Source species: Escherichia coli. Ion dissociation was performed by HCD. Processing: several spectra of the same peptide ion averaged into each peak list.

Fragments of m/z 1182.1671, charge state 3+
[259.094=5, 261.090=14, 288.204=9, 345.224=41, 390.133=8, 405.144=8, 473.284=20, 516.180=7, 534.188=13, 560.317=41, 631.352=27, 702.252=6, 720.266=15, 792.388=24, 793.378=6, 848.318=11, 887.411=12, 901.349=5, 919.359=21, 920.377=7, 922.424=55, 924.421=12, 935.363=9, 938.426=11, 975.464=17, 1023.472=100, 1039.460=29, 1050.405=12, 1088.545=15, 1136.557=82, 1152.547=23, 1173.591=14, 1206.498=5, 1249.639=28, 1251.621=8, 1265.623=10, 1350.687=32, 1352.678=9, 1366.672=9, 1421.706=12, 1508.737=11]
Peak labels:
ion	m/z
y2	288.20
y3	345.22
y4	473.28
y5	560.32
y6	631.35
y8	922.42
y9	1023.47
y10	1136.56
y11	1249.64
y12	1350.69
b4	405.14
b5	534.19
b6	720.27
b7	848.32
b8	919.36
b9	1050.41
b11	1206.50
b5-H2O	516.18
b6-H2O	702.25
b8-H2O	901.35
EE internal	259.09
ME internal	261.09
MEE internal	390.13
b8 isotope	920.38
Call: GSMEEWQAMGVM(ox)N(deam)YEM(ox)ESATLLTMC(cam)ASQGLR (95%)
Modifications: oxidation on M12, deamidation on N13, oxidation on M16 and carbamidomethylation on C25 | Chemical formula: C145H230N38O53S6 | Theoretical neutral mass: 3543.4795 Da | Matched intensity: 71% | Cleavages seen: 17 of 30